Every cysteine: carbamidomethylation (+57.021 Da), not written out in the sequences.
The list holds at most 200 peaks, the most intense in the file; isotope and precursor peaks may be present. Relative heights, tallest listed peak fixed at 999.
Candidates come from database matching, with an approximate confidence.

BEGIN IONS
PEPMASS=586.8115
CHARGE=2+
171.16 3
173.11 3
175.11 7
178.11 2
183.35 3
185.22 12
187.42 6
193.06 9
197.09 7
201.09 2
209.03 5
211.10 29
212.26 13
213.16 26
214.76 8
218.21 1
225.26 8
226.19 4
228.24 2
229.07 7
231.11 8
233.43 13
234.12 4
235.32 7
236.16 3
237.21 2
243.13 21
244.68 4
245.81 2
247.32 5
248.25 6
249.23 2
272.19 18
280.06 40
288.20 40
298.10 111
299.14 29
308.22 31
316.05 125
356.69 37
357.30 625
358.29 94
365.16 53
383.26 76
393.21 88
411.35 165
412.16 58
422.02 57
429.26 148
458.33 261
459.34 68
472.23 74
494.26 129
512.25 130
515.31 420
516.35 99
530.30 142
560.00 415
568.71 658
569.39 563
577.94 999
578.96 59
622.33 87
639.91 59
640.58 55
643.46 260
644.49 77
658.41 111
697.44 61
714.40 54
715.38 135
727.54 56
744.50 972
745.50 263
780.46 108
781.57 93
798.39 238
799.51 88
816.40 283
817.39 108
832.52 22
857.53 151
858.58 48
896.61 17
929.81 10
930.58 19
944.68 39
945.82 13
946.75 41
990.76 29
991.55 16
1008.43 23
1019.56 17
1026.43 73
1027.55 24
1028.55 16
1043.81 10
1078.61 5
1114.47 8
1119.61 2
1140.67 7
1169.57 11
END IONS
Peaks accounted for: 357.30 y3 +PLK, 458.33 y4 +T, 515.31 y5 +G, 643.46 y6 +Q, 744.50 y7 +T, 857.53 y8 +I, 944.68 y9 +S, 316.05 b3 +(+42.01)-EGS, 429.26 b4 +I, 530.30 b5 +T, 658.41 b6 +Q, 715.38 b7 +G, 816.40 b8 +T, 1026.43 b10 +PL, 243.13 y2-NH3, 727.54 y7-NH3, 211.10 b2-H2O, 298.10 b3-H2O, 411.35 b4-H2O, 512.25 b5-H2O, 697.44 b7-H2O, 798.39 b8-H2O, 288.20 a3, 577.94 parent-H2O^2, 358.29 y3+i, 412.16 b4-H2O+i, 459.34 y4+i, 516.35 y5+i, 644.49 y6+i, 745.50 y7+i, 799.51 b8-H2O+i, 817.39 b8+i, 858.58 y8+i, 945.82 y9+i, 1027.55 b10+i
Top hit: (+42.01)-EGSITQGTPLK [75%]

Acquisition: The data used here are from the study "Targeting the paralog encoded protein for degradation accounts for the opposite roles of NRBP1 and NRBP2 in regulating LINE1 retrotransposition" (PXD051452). The material is from Homo sapiens. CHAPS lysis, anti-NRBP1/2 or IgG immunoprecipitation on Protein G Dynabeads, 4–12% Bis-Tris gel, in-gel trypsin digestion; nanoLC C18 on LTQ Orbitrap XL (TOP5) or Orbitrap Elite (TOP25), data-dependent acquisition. Experimental condition: strain: MCF-7; material: cells; extract: immunoprecipitate, in-gel trypsin digest. Digest: trypsin. Fragment masses are of low resolution, good to about 0.5 m/z.